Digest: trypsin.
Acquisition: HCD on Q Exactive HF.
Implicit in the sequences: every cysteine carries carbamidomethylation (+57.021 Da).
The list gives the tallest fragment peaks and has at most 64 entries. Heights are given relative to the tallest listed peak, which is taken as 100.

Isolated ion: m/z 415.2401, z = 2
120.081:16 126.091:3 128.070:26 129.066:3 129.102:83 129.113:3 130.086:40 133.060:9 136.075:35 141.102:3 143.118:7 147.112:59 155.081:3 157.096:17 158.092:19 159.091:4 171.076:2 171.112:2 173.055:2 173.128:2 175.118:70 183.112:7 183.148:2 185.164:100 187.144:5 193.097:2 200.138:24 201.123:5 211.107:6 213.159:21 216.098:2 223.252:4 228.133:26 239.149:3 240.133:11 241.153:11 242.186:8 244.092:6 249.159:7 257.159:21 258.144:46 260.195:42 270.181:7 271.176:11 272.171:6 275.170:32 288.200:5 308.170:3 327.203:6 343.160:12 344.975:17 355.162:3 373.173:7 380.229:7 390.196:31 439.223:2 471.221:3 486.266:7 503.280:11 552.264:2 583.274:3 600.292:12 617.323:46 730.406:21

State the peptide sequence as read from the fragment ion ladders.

The uncharged mass of the precursor at m/z 415.2401 (2+) is 828.466 Da.

Stepping through the y ions from the C-terminus, beginning from water plus a proton (19.018):
y1 147.112: +128.094 = K
y2 275.170: +128.058 = Q
y3 390.196: +115.026 = D
y4 503.280: +113.084 = L/I
y5 617.323: +114.043 = N
y6 730.406: +113.083 = L/I
MH+ - last y ion: 99.07 = V

With a proton (1.007) as the starting point, the b ladder from the N-terminus reads:
b2 213.159: +212.152 = possibly L/I + V
b3 327.203: +114.044 = N

We match the spectrum to VLNIDQK, calculated mass 828.471 Da. Telling L from I takes more than these masses.

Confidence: 99%
Annotation: 185.164 is a2, 129.102 is y1-H2O, 147.112 is y1, 258.144 is y2-NH3, 617.323 is y5, 130.086 is y1-NH3, 275.170 is y2, 390.196 is y3, 228.133 is internal LN, 200.138 is internal LN-CO, 257.159 is y2-H2O, 213.159 is b2, 730.406 is y6, 343.160 is internal NID, 600.292 is y5-NH3, 503.280 is y4, 373.173 is y3-NH3, 244.092 is internal DQ, 327.203 is b3, 471.221 is internal NIDQ, 216.098 is internal DQ-CO